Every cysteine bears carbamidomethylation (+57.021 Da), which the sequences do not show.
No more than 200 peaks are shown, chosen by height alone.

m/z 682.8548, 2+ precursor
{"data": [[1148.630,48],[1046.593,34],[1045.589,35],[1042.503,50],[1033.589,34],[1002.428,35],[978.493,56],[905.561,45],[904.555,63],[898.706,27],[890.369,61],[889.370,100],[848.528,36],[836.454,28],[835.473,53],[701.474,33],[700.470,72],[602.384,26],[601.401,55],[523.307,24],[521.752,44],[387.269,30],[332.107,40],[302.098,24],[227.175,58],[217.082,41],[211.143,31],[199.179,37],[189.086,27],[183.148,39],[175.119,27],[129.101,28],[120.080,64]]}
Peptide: TDDEGFVTLVLR [99%]
Chemical formula: C60H97N15O21 | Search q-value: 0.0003 | Protein match: Nucleoporin Nup54 alpha-helical domain-containing protein (npp-1, Q9U3B9) | Organism: Caenorhabditis elegans | Observed mass: 1363.695 Da | Stretches of unproven order: T1-D2, G5-F6, T8-L9, V10-L11
Labelled peaks:
imm. F	120.080
y1	175.119
a2	189.086
b2	217.082
DEG internal	302.098
b3	332.107
y3	387.269
y5	601.401
y6	700.470
y6 M+1	701.474
y8	904.555
y8 M+1	905.561
y9	1033.589
y10	1148.630

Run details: The biological source of the sample is Caenorhabditis elegans. Conditions of this sample: material: embryos; treatment: heat stress (26 °C); extract: GFP-Trap immunoprecipitation. Protein cleavage by trypsin. The mass spectrometer used was Orbitrap Exploris 480, with HCD as the fragmentation method.